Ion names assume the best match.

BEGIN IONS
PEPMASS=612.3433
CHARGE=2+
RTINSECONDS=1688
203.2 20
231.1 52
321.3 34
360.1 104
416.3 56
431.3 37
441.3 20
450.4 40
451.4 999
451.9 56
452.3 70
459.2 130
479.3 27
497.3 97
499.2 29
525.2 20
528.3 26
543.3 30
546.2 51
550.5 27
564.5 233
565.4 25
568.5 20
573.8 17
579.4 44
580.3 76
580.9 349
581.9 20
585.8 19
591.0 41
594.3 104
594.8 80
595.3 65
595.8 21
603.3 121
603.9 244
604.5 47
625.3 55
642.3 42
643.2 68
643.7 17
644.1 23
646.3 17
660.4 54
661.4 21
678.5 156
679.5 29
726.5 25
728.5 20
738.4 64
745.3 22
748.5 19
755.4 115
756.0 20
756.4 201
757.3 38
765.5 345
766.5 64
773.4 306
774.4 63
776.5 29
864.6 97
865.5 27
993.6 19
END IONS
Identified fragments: a2+ = 203.2, b2+ = 231.1, b3+ = 360.1, b4-H2O+ = 441.3, y1+ = 451.4, b4+ = 459.2, y6++ = 497.3, b5-H2O+ = 528.3, b5+ = 546.2, y2+ = 564.5, y2+ isotope = 565.4, prec-H2O++ = 603.3, b6-H2O+ = 642.3, b6-NH3+ = 643.2, b6+ = 660.4, y3+ = 678.5, y3+ isotope = 679.5, y4-NH3+ = 748.5, b7-H2O+ = 755.4, b7-NH3+ = 756.4, b7-NH3+ isotope = 757.3, y4+ = 765.5, y4+ isotope = 766.5, b7+ = 773.4, b7+ isotope = 774.4, y5+ = 864.6, y5+ isotope = 865.5
What it could be:
* TEEVSNLK[+304.2071] (0.99)
PTMs: a TMTpro tag on K8; Monoisotopic mass: 1222.6730 Da; Backbone bonds with an ion: 6 of 7; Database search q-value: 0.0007; Protein's organism: Homo sapiens; Observed mass: 1222.672 Da; Order taken from the database: T1-E2

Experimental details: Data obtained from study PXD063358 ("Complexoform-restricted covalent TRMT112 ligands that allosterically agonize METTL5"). The biological source of the sample is Homo sapiens. Sample details: strain: Ramos; material: cells; extract: streptavidin enrichment of probe-labelled proteins (protein-directed ABPP); method: TMT multiplex, MS3, Orbitrap; multiplexed conditions: DMSO or competitors FWG-1A, FWG-1B, FWG-2A, FWG-2B (50 µM, 3 h) followed by alkyne probes FWG-3A, FWG-3B, FWG-4A, FWG-4B (10 µM, 1 h); fraction: 03. The proteins were cleaved with trypsin. Tandem mass spectra were obtained by CID. Low-resolution MS/MS; allow 0.5 m/z on fragment masses.